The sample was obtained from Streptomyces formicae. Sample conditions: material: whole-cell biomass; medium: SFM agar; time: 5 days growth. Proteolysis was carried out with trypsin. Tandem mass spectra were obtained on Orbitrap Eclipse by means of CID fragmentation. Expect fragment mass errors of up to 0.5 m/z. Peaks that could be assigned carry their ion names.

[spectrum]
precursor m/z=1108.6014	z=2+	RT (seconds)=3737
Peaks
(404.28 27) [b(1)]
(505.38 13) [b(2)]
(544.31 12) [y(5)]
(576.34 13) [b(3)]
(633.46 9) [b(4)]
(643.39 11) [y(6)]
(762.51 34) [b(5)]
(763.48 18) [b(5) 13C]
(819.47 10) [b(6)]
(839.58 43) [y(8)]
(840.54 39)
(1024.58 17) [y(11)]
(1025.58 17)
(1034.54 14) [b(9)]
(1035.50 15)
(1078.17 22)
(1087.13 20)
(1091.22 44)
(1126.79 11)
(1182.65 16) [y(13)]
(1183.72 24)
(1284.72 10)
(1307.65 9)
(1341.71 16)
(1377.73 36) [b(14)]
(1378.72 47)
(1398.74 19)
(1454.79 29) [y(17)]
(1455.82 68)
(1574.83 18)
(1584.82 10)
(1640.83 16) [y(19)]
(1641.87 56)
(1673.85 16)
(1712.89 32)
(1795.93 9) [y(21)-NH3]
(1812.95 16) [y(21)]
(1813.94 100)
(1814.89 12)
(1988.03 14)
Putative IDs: {"[+304.2071]-VTAGEGGGTGTGGAPVVANIAR": 0.99}
PTMs: a TMTpro tag on the N-terminus | Mass error: +0.0 ppm | Bonds covered: 11 of 21 | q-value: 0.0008 | From protein: Cell division protein FtsZ (ftsZ, A0A291Q5K3) | Termini: one end was not made by the enzyme | Residues whose order the peaks leave open: G7-T9, G10-T11, G12-A14, P15-V16, A18-R22